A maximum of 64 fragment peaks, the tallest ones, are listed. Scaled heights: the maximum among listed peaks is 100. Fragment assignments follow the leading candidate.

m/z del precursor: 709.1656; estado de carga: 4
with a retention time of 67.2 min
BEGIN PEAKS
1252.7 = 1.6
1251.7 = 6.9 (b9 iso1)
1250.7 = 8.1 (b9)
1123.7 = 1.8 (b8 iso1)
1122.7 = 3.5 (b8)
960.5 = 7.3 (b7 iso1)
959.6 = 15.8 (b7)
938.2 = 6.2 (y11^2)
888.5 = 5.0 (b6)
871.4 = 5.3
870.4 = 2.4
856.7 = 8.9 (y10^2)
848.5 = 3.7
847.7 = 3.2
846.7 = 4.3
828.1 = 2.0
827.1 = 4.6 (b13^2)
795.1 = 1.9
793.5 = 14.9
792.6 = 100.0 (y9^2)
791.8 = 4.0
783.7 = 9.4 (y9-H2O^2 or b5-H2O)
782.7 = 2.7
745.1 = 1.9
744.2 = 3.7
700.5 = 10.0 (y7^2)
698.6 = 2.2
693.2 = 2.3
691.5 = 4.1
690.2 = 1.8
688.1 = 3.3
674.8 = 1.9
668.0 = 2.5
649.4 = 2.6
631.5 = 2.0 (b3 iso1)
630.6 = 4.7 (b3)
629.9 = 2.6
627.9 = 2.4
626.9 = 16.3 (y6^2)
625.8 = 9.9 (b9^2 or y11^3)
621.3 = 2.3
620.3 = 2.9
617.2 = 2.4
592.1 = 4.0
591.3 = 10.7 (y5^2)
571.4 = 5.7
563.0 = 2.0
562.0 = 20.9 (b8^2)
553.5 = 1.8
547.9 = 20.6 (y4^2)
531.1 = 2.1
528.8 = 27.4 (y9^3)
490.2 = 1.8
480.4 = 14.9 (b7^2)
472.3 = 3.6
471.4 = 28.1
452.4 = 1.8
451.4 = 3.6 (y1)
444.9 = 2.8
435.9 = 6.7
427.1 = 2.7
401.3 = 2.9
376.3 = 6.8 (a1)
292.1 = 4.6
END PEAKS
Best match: (+304.21)-VLINGSAYQPSFASPNK(+304.21)K(+304.21)
P(correct): 0.99
Close rivals: none close
Chemical formula: C111[13C]21H212N26[15N]6O35 | Monoisotopic mass: 2832.6319 Da | Error: +0.5 ppm | Bonds covered: 10 of 17 | Neutral mass: 2832.633 Da

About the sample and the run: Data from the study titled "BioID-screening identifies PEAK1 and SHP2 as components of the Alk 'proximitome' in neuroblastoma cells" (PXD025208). The sample is from Homo sapiens. Digestion was done with trypsin. Instrument: Orbitrap Fusion Lumos (fragmentation by CID). The fragment scans are low resolution (about ±0.5 m/z).